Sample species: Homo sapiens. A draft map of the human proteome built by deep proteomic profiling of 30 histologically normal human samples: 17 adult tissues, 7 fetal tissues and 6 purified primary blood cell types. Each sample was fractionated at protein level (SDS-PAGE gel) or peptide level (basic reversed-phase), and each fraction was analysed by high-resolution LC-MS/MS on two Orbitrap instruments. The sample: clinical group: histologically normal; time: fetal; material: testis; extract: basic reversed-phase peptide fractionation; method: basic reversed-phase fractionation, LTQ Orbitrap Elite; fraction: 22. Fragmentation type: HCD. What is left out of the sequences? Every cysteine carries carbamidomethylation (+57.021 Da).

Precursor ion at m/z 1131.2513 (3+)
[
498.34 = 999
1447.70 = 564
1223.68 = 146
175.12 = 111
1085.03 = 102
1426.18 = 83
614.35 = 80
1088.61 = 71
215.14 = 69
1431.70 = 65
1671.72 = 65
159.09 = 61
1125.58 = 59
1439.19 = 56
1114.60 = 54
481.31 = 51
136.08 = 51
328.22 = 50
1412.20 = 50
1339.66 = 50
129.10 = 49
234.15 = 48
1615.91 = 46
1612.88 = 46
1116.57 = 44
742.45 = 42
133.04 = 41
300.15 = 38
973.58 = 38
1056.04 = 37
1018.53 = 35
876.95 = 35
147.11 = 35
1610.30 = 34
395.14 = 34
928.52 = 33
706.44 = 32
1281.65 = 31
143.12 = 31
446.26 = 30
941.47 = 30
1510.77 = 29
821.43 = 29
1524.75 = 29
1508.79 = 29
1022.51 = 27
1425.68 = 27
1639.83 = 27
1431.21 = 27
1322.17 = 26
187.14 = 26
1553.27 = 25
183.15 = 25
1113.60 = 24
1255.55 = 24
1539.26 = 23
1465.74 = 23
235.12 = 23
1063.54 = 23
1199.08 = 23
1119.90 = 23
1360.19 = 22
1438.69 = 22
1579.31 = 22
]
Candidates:
- TLLWPLRDLDTGEEVTRDFAYGETDPLIR 90%
Mods: none
Molecular formula: C152H235N39O49
Intensity explained: 66%
Protein: Tubulin--tyrosine ligase-like protein 12 (TTLL12, Q14166)
Protein positions: 224-252
Measured neutral mass: 3390.732 Da
Order not fixed by the main ion series: T1-L2, W4-D8, L9-D10, T11-E13, V15-D18, F19-A20, Y21-E23, T24-D25, P26-I28
What each peak is: Y immonium at 136.08, W immonium at 159.09, y1 at 175.12, a2 at 187.14, b2 at 215.14, b3 at 328.22, y4-NH3 at 481.31, y4 at 498.34, b6-H2O at 706.44, y15++ at 876.95, y16++ at 941.47, b18++ at 1056.04, y9 at 1063.54, y19++ at 1085.03, y10-H2O at 1116.57, p-NH3+++ at 1125.58, y21++ at 1199.08, b10 at 1223.68, y11 at 1281.65, b23++ at 1339.66, y25-NH3++ at 1431.21, y25-NH3++ isotope at 1431.70, b25-H2O++ at 1438.69, b25-NH3++ at 1439.19, b25++ at 1447.70, b14 at 1639.83